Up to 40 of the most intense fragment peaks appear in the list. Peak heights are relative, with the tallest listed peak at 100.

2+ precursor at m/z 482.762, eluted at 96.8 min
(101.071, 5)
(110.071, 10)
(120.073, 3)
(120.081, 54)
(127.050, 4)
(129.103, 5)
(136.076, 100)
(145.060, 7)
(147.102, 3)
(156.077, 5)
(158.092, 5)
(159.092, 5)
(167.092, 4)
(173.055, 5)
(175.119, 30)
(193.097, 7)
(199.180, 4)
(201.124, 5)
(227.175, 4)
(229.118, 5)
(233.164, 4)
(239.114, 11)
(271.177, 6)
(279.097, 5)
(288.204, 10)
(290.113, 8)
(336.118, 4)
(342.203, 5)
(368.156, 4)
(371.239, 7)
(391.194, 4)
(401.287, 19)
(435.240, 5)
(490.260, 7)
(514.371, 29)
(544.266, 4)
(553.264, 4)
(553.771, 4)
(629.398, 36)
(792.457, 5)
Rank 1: DGYDLLLR
Conf.: 90%
PTMs: none | Formula: C43H69N11O14 | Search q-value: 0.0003 | Species: Chlamydomonas reinhardtii | Order not shown by the fragments: D1-G2
Interpreted peaks: imm(Y) 136.076 | a2 145.060 | y1-17 158.092 | b2 173.055 | y1 175.119 | internal-LL-28 199.180 | internal-DL-28 201.124 | internal-LL 227.175 | internal-DL 229.118 | y2-17 271.177 | internal-YD 279.097 | y2 288.204 | b3 336.118 | internal-DLL 342.203 | y3 401.287 | y4 514.371 | y5 629.398 | y6 792.457

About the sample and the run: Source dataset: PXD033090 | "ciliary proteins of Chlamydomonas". Sampled organism(s): Chlamydomonas reinhardtii. The sample: strain: 21gr (CC-1690, mt+); genotype: wild type; material: cilia. The proteins were cleaved with trypsin. Fragmentation: HCD; instrument: Q Exactive HF.